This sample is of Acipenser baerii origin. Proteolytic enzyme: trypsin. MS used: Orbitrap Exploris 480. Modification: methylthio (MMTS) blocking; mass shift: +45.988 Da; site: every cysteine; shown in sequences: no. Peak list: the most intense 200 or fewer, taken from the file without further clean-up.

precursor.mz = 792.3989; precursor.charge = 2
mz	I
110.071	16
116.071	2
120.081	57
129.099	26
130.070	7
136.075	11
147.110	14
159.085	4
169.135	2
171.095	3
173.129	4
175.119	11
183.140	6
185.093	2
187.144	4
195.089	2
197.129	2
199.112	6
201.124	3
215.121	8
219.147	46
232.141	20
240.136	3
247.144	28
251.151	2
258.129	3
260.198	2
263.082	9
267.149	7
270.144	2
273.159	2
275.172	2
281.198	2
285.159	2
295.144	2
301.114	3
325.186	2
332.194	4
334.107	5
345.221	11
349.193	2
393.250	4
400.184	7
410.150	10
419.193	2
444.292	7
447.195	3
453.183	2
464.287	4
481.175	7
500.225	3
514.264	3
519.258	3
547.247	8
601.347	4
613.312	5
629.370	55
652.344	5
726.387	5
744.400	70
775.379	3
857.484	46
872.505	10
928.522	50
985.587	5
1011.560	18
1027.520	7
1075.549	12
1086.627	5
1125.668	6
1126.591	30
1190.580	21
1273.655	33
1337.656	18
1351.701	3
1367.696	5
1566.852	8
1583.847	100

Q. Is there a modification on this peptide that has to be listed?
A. Yes, namely oxidation on M5.

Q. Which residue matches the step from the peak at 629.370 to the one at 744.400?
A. The peaks are 115.030 apart, matching aspartate (D) with residue mass 115.027.

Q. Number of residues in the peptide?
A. 14 residues.

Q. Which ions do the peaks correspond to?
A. 120.081 is imm(F); 175.119 is y_1; 219.147 is a_2; 232.141 is y_2; 247.144 is b_2; 267.149 is internal FF-CO; 295.144 is internal FF; 301.114 is internal DGQ; 334.107 is internal DM[Oxidation]A; 345.221 is y_3; 400.184 is internal DGQV; 444.292 is y_4; 481.175 is internal FDM[Oxidation]A; 629.370 is y_6; 726.387 is y_7-H2O; 744.400 is y_7; 857.484 is y_8; 928.522 is y_9; 1011.560 is y_10-CH4SO; 1075.549 is y_10; 1126.591 is y_11-CH4SO; 1190.580 is y_11; 1273.655 is y_12-CH4SO; 1337.656 is y_12

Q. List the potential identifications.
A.
  VFFDM[Oxidation]AIDGQVIGR, 99%

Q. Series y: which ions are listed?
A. y1, y2, y3, y4, y6, y7, y8, y9, y10, y11 and y12.

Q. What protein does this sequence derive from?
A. Peptidyl-prolyl cis-trans isomerase (CYPA, A0AAD8FV36, Acipenser oxyrinchus), residues 6 to 19.

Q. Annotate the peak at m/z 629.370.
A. The peak at m/z 629.370 belongs to y_6, i.e. the last 6 residues (GQVIGR), charge 1+.